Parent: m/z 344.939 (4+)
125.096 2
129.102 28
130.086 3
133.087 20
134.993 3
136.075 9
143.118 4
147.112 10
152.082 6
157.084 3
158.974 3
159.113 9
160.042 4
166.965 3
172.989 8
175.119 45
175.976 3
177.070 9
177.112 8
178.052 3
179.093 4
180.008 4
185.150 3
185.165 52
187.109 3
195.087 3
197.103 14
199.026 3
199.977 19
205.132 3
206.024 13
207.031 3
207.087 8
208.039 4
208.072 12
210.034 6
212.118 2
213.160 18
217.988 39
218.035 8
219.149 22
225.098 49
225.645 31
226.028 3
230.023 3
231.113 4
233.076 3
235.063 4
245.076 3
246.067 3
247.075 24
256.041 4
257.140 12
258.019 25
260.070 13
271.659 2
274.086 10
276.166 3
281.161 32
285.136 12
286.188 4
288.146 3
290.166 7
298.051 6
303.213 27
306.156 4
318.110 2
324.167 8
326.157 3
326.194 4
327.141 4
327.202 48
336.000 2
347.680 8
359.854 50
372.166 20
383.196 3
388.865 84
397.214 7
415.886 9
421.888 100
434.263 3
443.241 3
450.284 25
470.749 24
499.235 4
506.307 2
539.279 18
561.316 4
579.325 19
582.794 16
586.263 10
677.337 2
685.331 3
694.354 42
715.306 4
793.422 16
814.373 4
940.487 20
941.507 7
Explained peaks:
m/z 175.119: y1+
m/z 303.213: y2+
m/z 450.284: y3+
m/z 225.645: y3++
m/z 579.325: y4+
m/z 290.166: y4++
m/z 694.354: y5+
m/z 347.680: y5++
m/z 793.422: y6+
m/z 397.214: y6++
m/z 940.487: y7+
m/z 470.749: y7++
m/z 539.279: y8++
m/z 359.854: y8+++
m/z 582.794: y9++
m/z 388.865: y9+++
m/z 421.888: y10+++
m/z 213.160: b2+
m/z 286.188: y2-NH3+
m/z 561.316: y4-H2O+
m/z 281.161: y4-H2O++
m/z 185.165: a2+
m/z 159.113: int VS-CO
m/z 187.109: int VS
m/z 197.103: int SH-CO
m/z 207.087: int SH-H2O
m/z 225.098: int SH
m/z 245.076: int DE
m/z 257.140: int HF-CO
m/z 285.136: int HF
m/z 306.156: int VSH-H2O
m/z 324.167: int VSH
m/z 372.166: int SHF
Proposed peptides: {"LVSHFVDEFKR": "99%"}
PTMs: none | Formula: C64H97N17O17 | Source protein: Heat shock cognate 70 kDa protein 1 (hspB, P36415) | Location: 235-245 | Species: Dictyostelium discoideum | Observed mass: 1375.727 Da

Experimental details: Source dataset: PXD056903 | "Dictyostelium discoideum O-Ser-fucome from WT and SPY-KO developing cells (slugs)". Organism: Dictyostelium discoideum. Sample details: strain: AX3; genotype: wild type; treatment: immunoprecipitation with anti-O-Ser-fucose antibody; extract: anti-FOS immunoprecipitate. The enzyme used for digestion was trypsin. The spectra come from Q Exactive Plus, and fragmentation was by HCD.